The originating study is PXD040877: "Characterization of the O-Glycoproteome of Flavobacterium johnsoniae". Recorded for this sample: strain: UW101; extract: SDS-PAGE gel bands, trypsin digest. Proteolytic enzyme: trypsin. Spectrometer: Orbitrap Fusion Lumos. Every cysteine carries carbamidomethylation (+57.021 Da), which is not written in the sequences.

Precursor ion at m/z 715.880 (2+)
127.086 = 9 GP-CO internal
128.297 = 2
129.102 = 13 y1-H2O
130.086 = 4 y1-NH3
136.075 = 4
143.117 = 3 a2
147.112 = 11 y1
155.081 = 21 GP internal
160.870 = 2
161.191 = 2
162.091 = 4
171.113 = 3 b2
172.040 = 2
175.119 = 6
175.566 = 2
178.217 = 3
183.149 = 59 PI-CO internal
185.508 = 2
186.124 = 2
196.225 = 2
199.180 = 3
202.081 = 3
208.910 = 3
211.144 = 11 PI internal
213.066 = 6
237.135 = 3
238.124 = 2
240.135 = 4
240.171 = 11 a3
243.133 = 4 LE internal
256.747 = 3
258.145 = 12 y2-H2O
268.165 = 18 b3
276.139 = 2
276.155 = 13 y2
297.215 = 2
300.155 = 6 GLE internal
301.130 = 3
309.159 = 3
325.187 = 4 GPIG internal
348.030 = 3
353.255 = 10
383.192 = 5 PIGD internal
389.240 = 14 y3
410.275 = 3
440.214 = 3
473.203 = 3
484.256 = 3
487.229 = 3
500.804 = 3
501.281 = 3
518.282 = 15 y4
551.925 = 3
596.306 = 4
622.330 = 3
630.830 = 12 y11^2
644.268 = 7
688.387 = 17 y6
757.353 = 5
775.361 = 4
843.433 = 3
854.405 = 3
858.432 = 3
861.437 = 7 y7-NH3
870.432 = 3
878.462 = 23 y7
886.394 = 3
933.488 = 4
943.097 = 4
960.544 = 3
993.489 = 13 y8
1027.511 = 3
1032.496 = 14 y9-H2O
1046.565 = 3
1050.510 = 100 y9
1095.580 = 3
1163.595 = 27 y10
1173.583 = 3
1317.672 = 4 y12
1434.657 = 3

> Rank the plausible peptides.
LGPIGDW[Trp->Kynurenin]GLEIEK, 90%

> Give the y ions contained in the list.
y1, y2, y3, y4, y6, y7, y8, y9, y10, y11 and y12.